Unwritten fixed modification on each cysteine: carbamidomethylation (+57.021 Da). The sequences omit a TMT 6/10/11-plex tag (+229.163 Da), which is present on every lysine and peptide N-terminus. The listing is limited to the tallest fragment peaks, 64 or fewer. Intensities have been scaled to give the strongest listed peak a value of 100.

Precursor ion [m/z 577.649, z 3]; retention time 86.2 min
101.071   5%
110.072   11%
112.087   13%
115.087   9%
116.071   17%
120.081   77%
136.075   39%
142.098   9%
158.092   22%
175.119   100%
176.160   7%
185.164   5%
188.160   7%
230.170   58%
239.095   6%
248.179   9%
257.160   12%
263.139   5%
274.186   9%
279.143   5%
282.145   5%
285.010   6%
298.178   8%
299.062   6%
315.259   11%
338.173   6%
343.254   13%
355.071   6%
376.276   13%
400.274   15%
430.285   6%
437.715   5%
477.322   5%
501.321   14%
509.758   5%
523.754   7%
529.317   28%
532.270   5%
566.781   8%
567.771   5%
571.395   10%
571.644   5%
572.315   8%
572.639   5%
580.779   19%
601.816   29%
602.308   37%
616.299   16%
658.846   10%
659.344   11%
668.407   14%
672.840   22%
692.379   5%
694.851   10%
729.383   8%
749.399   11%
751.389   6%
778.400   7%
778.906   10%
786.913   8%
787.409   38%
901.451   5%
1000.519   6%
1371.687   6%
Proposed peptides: no reliable match
Observed mass: 1729.925 Da

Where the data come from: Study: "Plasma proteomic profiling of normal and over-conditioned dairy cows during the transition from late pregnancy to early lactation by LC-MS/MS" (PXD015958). Taxon: Bos taurus. The proteins had been digested by trypsin. Note that the instrument was Q Exactive Plus.